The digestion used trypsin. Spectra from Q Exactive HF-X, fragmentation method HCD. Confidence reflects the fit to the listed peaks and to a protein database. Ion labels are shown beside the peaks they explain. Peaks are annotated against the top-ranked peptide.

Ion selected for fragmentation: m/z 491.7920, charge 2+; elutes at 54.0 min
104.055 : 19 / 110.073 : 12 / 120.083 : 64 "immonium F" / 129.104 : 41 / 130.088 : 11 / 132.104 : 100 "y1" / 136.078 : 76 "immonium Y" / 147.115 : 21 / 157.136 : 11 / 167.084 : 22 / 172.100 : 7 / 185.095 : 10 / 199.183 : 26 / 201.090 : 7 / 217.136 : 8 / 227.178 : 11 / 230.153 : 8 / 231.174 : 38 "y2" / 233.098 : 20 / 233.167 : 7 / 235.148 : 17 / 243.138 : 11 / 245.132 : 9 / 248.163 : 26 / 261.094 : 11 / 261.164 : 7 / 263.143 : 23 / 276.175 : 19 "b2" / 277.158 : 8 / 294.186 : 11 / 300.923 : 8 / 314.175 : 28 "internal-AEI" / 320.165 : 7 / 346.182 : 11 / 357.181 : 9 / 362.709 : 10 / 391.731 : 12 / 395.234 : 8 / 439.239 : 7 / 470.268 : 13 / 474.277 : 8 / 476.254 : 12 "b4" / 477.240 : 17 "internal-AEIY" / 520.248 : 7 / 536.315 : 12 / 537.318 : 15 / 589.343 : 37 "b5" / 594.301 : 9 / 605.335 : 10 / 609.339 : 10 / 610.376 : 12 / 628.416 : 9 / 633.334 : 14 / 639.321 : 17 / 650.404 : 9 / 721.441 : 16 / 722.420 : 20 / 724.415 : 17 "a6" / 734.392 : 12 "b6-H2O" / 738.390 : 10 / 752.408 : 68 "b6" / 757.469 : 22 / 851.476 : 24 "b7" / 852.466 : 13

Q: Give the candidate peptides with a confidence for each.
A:
- FKAEIYVL: almost certain